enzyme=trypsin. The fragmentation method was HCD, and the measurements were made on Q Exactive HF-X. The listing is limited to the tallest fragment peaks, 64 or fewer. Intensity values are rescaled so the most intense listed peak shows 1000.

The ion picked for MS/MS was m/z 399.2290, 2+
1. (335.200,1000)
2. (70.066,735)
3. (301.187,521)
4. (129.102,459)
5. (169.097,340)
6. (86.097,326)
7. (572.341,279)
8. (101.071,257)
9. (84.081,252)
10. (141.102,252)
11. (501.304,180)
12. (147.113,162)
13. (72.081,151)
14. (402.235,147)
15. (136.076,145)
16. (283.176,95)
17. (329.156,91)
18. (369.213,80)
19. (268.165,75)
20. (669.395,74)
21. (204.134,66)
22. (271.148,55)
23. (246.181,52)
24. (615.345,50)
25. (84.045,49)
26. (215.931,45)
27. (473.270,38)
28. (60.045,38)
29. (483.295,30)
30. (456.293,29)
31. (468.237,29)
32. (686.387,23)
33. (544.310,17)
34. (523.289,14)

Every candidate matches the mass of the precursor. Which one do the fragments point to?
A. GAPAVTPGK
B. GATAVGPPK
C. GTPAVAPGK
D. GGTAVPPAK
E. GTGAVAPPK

Answer: A, GAPAVTPGK. Matched b and y ions: 8 for A, 3 for B, 3 for C, 1 for D and 1 for E.

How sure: 99%
Annotated peaks:
mz,ion
147.11,y1
204.13,y2
301.19,y3
402.24,y4
501.30,y5
572.34,y6
669.40,y7
335.20,y7^2
129.10,y1-H2O
283.18,y3-H2O
483.30,y5-H2O
101.07,a2
141.10,int. AP-CO
169.10,int. AP
268.17,int. PAV
369.21,int. PAVT
523.29,int. PAVTPG
70.07,imm(P)
72.08,imm(V)
84.08,imm(K-NH3)